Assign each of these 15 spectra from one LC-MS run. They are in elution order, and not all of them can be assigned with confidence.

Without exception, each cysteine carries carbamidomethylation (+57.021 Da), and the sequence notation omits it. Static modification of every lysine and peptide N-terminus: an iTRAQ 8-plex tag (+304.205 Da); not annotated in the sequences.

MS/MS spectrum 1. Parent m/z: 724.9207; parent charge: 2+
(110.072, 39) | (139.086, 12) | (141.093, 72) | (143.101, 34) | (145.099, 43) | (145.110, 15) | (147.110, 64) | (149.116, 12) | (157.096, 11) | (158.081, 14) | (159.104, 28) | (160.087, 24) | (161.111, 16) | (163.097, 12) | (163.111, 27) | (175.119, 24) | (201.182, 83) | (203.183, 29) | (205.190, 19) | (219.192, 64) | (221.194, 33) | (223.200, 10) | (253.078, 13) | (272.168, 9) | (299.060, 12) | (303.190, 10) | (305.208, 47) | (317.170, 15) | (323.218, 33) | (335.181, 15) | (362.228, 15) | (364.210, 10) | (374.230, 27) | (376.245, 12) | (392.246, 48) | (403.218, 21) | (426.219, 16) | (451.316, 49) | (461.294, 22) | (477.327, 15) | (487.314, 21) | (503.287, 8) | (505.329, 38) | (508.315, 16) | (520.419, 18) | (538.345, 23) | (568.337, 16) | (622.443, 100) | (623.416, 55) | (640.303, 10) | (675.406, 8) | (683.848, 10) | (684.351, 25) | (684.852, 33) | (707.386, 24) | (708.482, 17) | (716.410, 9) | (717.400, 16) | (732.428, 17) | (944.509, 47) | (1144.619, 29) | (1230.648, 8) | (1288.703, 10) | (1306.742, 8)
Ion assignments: y1 (451.316); y2 (538.345); y3 (675.406); y4 (732.428); y6 (944.509); b1 (392.246); b2 (505.329); b4 (717.400); b2-H2O (487.314); a2 (477.327); prec-NH3^2 (716.410); imm. H (110.072)
Peptide call: SIPDGHSK [very strong, 99%]
Stretches of unproven order: P3-D4

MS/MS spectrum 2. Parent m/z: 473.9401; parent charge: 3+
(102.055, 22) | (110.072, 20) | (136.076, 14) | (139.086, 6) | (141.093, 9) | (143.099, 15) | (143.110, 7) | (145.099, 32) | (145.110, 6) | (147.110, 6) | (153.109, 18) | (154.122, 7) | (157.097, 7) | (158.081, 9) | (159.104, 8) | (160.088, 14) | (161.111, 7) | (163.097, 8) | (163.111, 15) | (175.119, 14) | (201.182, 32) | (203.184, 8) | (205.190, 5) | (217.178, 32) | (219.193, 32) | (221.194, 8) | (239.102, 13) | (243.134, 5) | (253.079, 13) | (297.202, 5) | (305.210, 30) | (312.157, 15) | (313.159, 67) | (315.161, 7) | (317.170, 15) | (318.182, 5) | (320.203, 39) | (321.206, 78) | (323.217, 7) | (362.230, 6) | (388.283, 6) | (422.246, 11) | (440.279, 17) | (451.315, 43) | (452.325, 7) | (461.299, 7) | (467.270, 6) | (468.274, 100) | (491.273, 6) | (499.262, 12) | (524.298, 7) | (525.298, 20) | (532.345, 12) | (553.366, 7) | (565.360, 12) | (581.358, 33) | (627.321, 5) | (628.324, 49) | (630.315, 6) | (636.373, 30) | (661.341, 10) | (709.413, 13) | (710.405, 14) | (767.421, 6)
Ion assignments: y1 (451.315); y2 (565.360); y4 (709.413); b1 (468.274); b2 (581.358); b3 (710.405); b4 (767.421); y3-NH3^2 (318.182); y6-H2O^2 (467.270); a1 (440.279); a2 (553.366); imm. E (102.055); imm. Y (136.076); whole tag (305.210)
Peptide call: YIEGSNK as its M+1 isotope [very strong, 99%]
Protein match: Signal recognition particle subunit SRP72 (C7M84_012290, A0A3R7M1W0); Protein's organism: Penaeus vannamei; Stretches of unproven order: none

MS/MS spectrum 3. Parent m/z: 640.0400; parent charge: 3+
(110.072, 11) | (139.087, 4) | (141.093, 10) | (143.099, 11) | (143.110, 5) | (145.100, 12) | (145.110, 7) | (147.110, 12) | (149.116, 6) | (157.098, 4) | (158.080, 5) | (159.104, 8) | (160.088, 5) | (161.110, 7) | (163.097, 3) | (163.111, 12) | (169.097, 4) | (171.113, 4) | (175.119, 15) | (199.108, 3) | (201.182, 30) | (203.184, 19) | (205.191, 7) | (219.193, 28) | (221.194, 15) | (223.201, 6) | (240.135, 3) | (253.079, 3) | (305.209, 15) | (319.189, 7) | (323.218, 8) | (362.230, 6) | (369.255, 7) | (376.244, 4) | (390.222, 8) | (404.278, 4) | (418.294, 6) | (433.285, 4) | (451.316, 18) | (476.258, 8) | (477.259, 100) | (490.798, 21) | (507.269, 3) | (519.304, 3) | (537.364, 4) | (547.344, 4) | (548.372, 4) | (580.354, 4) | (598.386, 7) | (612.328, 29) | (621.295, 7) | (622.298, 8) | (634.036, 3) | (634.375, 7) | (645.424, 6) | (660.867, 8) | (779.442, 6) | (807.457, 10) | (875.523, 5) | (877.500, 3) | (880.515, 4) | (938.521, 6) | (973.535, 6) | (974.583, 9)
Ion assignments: y1 (451.316); y2 (598.386); y6 (938.521); b1^2 (369.255); b2^2 (433.285); b3^2 (490.798); b4^2 (519.304); b7^2 (660.867); prec-H2O^3 (634.036); prec-NH3^3 (634.375); whole tag (305.209)
Peptide call: KQDGPADFK [moderate, 70%]

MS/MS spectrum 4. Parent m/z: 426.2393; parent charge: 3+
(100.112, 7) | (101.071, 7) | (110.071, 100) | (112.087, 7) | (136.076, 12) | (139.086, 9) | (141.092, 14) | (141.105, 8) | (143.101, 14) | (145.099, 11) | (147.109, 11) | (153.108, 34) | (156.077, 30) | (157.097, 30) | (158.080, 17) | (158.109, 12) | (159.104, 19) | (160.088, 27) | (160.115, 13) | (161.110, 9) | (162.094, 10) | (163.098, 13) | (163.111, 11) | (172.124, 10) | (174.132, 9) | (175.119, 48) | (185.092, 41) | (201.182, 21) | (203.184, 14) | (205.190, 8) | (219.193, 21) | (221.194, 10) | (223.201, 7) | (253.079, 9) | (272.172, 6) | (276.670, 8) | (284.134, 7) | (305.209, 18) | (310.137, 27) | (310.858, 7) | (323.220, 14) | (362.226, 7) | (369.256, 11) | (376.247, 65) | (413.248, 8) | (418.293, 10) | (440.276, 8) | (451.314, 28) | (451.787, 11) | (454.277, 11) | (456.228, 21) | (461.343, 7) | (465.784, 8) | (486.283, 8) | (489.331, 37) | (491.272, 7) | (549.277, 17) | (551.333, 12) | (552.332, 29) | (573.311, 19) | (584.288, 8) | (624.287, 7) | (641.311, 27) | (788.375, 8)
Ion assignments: y1 (175.119); y4 (456.228); y5 (584.288); y6 (641.311); y7 (788.375); b1 (376.247); b2 (489.331); y5-NH3^2 (284.134); y6-NH3 (624.287); a2 (461.343); imm. Q (101.071); imm. H (110.071); imm. R-NH3 (112.087); whole tag (305.209)
Peptide call: ALFGQGSHR [very strong, 99%]
Protein match: Uncharacterized protein (C7M84_025518, A0A423TY10); Protein's organism: Penaeus vannamei; Stretches of unproven order: G6-H8

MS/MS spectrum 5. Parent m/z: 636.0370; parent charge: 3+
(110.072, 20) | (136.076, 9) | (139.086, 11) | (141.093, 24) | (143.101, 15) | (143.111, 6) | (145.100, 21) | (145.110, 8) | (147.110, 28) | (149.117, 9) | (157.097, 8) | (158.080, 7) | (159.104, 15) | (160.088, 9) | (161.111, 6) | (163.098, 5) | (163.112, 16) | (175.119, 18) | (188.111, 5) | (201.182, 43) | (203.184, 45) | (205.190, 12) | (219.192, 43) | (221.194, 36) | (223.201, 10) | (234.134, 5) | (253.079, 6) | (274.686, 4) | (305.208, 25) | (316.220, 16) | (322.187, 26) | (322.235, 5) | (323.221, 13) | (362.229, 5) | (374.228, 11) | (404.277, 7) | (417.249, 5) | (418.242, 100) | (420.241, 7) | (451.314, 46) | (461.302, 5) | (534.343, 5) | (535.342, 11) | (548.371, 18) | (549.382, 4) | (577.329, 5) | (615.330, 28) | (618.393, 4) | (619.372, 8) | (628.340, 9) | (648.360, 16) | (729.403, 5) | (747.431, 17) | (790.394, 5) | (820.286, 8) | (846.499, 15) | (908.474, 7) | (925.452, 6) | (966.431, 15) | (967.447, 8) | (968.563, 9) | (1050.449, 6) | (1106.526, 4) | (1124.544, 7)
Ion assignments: y1 (451.314); y2 (548.371); y2^2 (274.686); b4 (577.329); b5 (648.360); b6 (747.431); b7 (846.499)
Peptide call: SAGGAVVVDPSNPK [moderate, 65%]

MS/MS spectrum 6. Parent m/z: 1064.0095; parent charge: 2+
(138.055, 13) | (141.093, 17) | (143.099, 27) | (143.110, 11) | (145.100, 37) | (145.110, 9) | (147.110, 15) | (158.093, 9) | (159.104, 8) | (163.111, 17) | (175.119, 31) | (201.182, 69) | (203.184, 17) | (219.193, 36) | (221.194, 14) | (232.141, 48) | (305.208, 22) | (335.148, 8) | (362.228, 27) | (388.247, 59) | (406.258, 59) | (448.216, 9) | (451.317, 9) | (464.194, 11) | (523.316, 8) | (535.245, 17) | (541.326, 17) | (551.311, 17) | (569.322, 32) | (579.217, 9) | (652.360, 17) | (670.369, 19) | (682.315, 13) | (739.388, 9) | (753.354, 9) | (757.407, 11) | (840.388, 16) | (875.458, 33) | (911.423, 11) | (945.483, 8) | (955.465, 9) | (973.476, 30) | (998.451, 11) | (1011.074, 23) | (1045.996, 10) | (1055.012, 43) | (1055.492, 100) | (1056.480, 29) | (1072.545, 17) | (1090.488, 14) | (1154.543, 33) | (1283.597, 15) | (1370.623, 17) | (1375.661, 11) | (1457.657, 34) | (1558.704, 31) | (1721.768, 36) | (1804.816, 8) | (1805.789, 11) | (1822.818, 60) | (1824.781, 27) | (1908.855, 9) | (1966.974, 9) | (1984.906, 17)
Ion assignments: y1 (175.119); y2 (232.141); y4 (448.216); y5 (535.245); y6 (682.315); y7 (753.354); y8 (840.388); y9 (911.423); y10 (998.451); y11 (1055.492); y12 (1154.543); y13 (1283.597); y14 (1370.623); y15 (1457.657); y16 (1558.704); y17 (1721.768); b1 (406.258); b2 (569.322); b3 (670.369); b4 (757.407); b6 (973.476); b7 (1072.545); y1-NH3 (158.093); b2-H2O (551.311); b3-H2O (652.360); b4-H2O (739.388); b6-H2O (955.465); a2 (541.326); a6 (945.483); prec-H2O^2 (1055.012)
Peptide call: TYTSSEVGSASAFSSEGR [very strong, 99%]
Protein match: VWFD domain-containing protein (C7M84_006716, A0A423TE88); Protein's organism: Penaeus vannamei; Stretches of unproven order: S15-E16

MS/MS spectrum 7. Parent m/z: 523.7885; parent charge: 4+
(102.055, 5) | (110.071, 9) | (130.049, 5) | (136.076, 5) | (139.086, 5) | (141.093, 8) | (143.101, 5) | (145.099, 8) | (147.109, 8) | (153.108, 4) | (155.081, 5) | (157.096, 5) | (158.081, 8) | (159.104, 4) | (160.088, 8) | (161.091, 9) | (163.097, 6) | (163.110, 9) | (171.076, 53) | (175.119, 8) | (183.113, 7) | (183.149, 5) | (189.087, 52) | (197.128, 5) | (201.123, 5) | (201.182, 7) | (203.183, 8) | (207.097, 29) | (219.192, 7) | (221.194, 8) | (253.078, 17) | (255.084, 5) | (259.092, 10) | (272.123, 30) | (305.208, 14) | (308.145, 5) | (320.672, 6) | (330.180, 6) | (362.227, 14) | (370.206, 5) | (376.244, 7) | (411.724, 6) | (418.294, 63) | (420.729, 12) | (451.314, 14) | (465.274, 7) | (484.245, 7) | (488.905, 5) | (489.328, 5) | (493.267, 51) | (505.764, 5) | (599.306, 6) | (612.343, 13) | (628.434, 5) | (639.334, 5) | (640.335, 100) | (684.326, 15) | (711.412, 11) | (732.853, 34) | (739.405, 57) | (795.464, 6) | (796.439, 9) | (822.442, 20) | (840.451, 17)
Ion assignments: y1 (175.119); y5 (599.306); y8^2 (484.245); y12^2 (684.326); y13^2 (732.853); y13^3 (488.905); b1 (418.294); b3 (628.434); imm. E (102.055); imm. H (110.071)
Peptide call: LPLPGVEDRPDMVHGR [weak, 55%]

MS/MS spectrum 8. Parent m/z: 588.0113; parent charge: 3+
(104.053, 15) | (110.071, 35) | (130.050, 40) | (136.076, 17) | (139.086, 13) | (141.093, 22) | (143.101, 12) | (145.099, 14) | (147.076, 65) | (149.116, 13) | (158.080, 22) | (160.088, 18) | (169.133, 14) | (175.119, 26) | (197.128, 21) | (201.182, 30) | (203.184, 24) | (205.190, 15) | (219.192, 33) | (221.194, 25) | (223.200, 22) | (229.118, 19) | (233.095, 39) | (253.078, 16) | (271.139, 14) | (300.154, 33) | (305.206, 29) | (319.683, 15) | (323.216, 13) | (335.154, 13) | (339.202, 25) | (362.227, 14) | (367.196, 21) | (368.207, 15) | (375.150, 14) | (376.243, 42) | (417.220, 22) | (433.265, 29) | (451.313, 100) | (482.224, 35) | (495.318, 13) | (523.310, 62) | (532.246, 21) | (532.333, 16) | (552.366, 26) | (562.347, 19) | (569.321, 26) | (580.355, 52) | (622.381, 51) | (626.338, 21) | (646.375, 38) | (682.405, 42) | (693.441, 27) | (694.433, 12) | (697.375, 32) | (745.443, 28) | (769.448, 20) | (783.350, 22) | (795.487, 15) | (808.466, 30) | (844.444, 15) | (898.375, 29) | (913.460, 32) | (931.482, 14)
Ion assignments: y1 (451.313); y2 (552.366); b2 (569.321); b3 (682.405); b4 (795.487); imm. Y (136.076)
Peptide call: TYLLADTQTK [weak, 60%]

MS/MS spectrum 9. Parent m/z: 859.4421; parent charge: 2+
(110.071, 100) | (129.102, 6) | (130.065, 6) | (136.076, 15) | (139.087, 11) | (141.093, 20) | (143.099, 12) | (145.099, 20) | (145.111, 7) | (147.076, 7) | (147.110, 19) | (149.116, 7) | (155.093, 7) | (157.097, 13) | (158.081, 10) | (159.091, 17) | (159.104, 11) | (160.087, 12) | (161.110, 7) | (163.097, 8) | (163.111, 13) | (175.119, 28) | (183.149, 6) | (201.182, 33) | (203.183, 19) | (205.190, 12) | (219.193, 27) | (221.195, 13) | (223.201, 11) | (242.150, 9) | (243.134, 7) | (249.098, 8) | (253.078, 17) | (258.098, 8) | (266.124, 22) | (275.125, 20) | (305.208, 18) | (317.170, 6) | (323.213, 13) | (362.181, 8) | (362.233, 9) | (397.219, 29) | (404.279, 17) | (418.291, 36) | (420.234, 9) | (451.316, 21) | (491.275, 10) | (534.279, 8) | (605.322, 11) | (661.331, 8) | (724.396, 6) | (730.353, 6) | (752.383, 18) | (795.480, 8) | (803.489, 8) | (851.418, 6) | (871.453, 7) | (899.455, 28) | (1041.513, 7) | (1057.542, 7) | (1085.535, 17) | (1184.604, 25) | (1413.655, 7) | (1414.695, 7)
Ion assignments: y3 (397.219); y4 (534.279); b1 (362.233); b2 (491.275); b3 (605.322); b4 (752.383); b5 (899.455); b6 (1085.535); b7 (1184.604); b8^2 (661.331); y2-H2O (242.150); y2-NH3 (243.134); a4 (724.396); a6 (1057.542); imm. H (110.071); imm. W (159.091)
Peptide call: GENFFWVHHQL [very strong, 99%]
Stretches of unproven order: H9-L11

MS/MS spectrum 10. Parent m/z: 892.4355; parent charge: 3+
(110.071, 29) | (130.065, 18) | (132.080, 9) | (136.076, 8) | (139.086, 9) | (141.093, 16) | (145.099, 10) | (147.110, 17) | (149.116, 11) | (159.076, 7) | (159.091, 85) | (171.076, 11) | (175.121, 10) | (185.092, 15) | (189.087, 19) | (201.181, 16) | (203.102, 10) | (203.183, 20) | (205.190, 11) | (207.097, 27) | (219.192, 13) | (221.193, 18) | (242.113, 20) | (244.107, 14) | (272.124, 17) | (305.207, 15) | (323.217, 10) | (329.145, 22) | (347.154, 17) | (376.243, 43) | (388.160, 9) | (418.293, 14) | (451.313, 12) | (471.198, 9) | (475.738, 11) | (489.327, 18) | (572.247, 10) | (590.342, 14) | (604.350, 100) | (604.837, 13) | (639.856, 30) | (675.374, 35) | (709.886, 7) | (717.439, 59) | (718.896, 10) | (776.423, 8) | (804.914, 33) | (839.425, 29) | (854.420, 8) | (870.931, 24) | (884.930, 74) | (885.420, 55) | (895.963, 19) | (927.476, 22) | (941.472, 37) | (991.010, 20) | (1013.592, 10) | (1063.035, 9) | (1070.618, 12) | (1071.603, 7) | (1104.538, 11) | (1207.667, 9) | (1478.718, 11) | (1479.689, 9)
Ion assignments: y2 (207.097); b1 (376.243); b2 (489.327); b3 (604.350); b4 (717.439); b7 (1013.592); b8 (1070.618); b9 (1207.667); b10^2 (639.856); b11^2 (675.374); b12^2 (718.896); b14^2 (804.914); b15^2 (884.930); b16^2 (941.472); b17^2 (991.010); b19^2 (1063.035); y2-H2O (189.087); y4-H2O (347.154); b12-H2O^2 (709.886); int AS (159.076); int TT-H2O (185.092); int TT (203.102); int GW (244.107); int SGWG (388.160); imm. H (110.071); imm. W (159.091)
Peptide call: AIDIPAQGHAASGDCIVSGWGTTS [very strong, 99%]
Stretches of unproven order: P5-Q7, G13-D14, S18-G19, W20-T22, T23-S24

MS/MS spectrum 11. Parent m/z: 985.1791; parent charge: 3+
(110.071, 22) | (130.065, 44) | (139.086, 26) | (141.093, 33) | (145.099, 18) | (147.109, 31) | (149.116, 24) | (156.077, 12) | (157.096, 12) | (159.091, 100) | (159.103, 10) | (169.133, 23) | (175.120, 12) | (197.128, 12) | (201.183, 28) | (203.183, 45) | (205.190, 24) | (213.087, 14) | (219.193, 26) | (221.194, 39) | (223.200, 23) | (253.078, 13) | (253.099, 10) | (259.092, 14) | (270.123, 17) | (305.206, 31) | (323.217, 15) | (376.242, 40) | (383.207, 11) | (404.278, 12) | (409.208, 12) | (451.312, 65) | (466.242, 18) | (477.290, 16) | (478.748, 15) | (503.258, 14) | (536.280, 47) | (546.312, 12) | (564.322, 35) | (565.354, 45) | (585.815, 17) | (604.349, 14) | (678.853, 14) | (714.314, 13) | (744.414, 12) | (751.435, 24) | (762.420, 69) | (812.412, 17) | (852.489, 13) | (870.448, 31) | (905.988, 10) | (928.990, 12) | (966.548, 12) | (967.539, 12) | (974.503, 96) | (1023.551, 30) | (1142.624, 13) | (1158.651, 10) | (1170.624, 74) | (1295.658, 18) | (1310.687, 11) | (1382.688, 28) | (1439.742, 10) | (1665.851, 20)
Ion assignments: y1 (451.312); y2 (565.354); y3 (751.435); y4 (852.489); y5 (966.548); y6 (1023.551); y9 (1295.658); y10 (1382.688); b1 (376.242); b2 (477.290); b3 (564.322); b5 (762.420); b7 (974.503); b9 (1170.624); b3-H2O (546.312); b5-H2O (744.414); b11-H2O (1439.742); a9 (1142.624); int PV-CO (169.133); int PV (197.128); int PD (213.087); int PVW (383.207); int PDPV (409.208); imm. W (159.091)
Peptide call: ATSPTPDPVWTISGSQGNTWNK as its M+1 isotope [very strong, 99%]
Protein match: MAM domain-containing protein (C7M84_015675, A0A423SPZ7); Protein's organism: Penaeus vannamei; Stretches of unproven order: P4-T5, P6-D7, P8-V9, W10-I12, G14-Q16

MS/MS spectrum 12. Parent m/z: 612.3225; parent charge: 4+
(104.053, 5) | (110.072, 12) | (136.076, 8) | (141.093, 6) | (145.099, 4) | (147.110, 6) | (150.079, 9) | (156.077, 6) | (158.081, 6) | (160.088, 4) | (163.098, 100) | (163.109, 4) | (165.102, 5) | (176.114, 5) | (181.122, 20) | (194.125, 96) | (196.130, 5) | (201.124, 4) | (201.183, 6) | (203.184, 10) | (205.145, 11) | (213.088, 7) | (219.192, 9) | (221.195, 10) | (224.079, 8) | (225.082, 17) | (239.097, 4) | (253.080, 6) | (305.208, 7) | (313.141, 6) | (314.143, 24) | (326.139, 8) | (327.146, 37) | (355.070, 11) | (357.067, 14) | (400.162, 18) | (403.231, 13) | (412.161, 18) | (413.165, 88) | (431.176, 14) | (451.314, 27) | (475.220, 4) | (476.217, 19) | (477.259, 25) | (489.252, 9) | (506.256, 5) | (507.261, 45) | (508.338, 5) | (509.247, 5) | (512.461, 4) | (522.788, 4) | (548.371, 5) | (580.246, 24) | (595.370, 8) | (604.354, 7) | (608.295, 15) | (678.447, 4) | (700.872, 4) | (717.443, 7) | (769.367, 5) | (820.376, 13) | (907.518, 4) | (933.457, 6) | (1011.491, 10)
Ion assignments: y1 (451.314); y3 (678.447); y5 (907.518); y6^2 (522.788); y9^2 (700.872); b2 (477.259); b3 (608.295); b5 (820.376); b6 (933.457); imm. M (104.053); imm. H (110.072); whole tag (305.208)
Peptide call: GDMPDLINELHNDNIK [strong, 90%]
Stretches of unproven order: G1-D2, P4-D5, N8-L10, N12-D13, N14-I15

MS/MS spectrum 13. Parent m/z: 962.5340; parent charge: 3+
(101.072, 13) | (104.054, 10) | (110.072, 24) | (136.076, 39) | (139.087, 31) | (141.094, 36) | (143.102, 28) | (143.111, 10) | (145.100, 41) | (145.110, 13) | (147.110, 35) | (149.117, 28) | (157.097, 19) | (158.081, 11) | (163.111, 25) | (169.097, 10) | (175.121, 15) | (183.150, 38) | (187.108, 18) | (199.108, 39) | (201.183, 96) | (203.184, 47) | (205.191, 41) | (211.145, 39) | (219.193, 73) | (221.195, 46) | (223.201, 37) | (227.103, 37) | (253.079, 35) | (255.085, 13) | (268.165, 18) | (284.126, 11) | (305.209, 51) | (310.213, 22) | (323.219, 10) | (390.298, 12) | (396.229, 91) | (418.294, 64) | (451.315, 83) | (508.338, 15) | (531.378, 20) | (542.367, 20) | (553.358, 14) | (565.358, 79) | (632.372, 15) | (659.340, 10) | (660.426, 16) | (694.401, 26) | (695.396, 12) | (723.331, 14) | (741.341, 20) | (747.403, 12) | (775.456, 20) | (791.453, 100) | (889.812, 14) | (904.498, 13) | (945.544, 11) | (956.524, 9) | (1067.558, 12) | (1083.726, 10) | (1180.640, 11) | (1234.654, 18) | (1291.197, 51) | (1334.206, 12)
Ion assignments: y1 (451.315); y4 (1083.726); y4^2 (542.367); y15^2 (1234.654); b1 (418.294); b2 (531.378); b3 (660.426); b4 (775.456); b5 (904.498); b6 (1067.558); b7 (1180.640); a1 (390.298); prec-H2O^3 (956.524); imm. Q (101.072); imm. Y (136.076)
Peptide call: LLEDEYLEEQVDSIKK, carrying a sodium ion in place of a proton (+21.982 Da) at an undetermined site [strong, 90%]

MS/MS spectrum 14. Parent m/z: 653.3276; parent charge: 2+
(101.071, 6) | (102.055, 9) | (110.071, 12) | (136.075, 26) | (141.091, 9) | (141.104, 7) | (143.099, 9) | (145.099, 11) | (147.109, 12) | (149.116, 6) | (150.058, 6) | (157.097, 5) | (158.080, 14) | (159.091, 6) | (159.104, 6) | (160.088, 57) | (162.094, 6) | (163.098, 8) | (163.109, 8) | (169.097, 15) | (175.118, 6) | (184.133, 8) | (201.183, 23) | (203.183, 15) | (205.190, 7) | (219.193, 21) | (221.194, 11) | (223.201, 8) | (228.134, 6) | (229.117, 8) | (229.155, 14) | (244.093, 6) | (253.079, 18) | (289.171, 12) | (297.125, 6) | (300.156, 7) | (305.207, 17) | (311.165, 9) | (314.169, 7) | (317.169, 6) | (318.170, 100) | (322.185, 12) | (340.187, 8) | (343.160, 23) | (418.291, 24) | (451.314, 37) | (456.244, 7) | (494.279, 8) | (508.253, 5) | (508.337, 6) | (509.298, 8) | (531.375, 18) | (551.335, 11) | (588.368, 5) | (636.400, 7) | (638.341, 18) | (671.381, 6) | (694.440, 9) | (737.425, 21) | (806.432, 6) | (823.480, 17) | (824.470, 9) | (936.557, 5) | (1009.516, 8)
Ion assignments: y1 (150.058); y2 (297.125); b2 (509.298); b3 (638.341); b7 (1009.516); b5-H2O (806.432); imm. E (102.055)
Peptide call: GFEVSANFM [moderate, 65%]

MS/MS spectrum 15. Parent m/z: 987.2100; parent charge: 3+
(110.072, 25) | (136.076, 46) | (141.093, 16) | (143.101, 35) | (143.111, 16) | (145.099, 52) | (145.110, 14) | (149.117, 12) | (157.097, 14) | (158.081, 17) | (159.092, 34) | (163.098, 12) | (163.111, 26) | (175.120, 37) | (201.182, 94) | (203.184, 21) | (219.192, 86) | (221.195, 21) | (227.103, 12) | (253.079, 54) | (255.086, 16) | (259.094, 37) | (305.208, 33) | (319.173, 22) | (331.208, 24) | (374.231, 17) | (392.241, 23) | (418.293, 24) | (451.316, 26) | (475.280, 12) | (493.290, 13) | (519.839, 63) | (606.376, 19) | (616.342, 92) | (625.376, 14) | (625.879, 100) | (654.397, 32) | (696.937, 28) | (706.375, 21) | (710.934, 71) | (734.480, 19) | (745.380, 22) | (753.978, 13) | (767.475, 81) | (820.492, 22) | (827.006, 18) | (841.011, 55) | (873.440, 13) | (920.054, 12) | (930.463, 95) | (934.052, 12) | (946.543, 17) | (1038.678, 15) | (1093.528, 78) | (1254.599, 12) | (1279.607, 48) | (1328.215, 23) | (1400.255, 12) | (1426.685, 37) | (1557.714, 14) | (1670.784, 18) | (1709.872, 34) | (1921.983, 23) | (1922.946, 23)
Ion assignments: y1 (175.120); y3 (319.173); y6 (616.342); y7 (745.380); y8 (873.440); y9 (930.463); y10 (1093.528); y11 (1279.607); y12 (1426.685); y15 (1709.872); b1 (392.241); b2 (493.290); b3 (606.376); b4 (1038.678); b4^2 (519.839); b6^2 (625.879); b7^2 (654.397); b8^2 (710.934); b9^2 (767.475); b10^2 (841.011); b11^2 (934.052); b2-H2O (475.280); int EP (227.103); imm. Y (136.076); imm. W (159.092)
Peptide call: STIKPDGLLFWYGQEPTVSGR [very strong, 99%]
Protein match: Putative basement membrane-specific heparan sulfate proteoglycan core protein isoform X11 (C7M84_005268, A0A3R7SUV3); Protein's organism: Penaeus vannamei; Stretches of unproven order: P5-D6, P16-V18, S19-G20

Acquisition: Derived from Penaeus vannamei. Protein digestion was performed with trypsin. The measurements were made on Q Exactive HF.